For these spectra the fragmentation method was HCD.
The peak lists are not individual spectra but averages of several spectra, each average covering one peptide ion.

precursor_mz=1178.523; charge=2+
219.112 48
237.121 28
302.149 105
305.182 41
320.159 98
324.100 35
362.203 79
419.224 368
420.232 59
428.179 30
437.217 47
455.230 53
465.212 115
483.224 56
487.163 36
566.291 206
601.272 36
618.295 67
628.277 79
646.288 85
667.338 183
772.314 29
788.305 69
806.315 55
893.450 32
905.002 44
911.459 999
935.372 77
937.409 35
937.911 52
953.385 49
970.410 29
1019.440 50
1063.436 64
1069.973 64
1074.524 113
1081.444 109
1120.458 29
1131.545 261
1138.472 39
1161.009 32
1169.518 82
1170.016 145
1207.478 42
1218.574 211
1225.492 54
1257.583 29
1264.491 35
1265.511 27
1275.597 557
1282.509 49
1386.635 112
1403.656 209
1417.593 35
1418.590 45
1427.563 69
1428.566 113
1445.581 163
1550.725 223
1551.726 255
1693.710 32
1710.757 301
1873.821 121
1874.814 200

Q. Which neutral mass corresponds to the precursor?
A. 2355.031 Da = 2 × (m/z − 1.00728).

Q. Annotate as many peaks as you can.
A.
- 305.182: y3
- 362.203: y4
- 419.224: y5
- 566.291: y6
- 667.338: y7
- 911.459: y9
- 1074.524: y10
- 1131.545: y11
- 1218.574: y12
- 1275.597: y13
- 1403.656: y14
- 1550.725: y15
- 1710.757: y16
- 1873.821: y17
- 937.409: y17(2+)
- 219.112: b2
- 320.159: b3
- 483.224: b4
- 646.288: b5
- 806.315: b6
- 953.385: b7
- 1081.444: b8
- 1138.472: b9
- 1225.492: b10
- 1282.509: b11
- 1445.581: b12
- 893.450: y9-18
- 601.272: y12-17(2+)
- 1257.583: y13-18
- 1386.635: y14-17
- 302.149: b3-18
- 465.212: b4-18
- 628.277: b5-18
- 788.305: b6-18
- 935.372: b7-18
- 1063.436: b8-18
- 1120.458: b9-18
- 1207.478: b10-18
- 1427.563: b12-18
- 1428.566: b12-17
- 455.230: a4
- 618.295: a5
- 1417.593: a12
- 1169.518: prec-18(2+)
- 1170.016: prec-17(2+)
- 324.100: YC[Carbamidomethyl] internal
- 428.179: TYY internal
- 487.163: YYC[Carbamidomethyl] internal
- 420.232: y5 iso1
- 937.911: y17(2+) iso1
- 1418.590: a12 iso1
- 1551.726: y15 iso1
- 1874.814: y17 iso1

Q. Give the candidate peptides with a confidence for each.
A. FATYYC[Carbamidomethyl]FQGSGYPFTFGGGTK
Posterior probability: 0.99

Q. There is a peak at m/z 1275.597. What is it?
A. m/z 1275.597 corresponds to y13, i.e. the last 13 residues (GSGYPFTFGGGTK), charge 1+.

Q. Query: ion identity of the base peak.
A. The ion y9 accounts for m/z 911.459: the last 9 residues (PFTFGGGTK), charge 1+.

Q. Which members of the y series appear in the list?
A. y3, y4, y5, y6, y7, y9, y10, y11, y12, y13, y14, y15, y16 and y17.

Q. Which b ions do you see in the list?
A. b2, b3, b4, b5, b6, b7, b8, b9, b10, b11 and b12.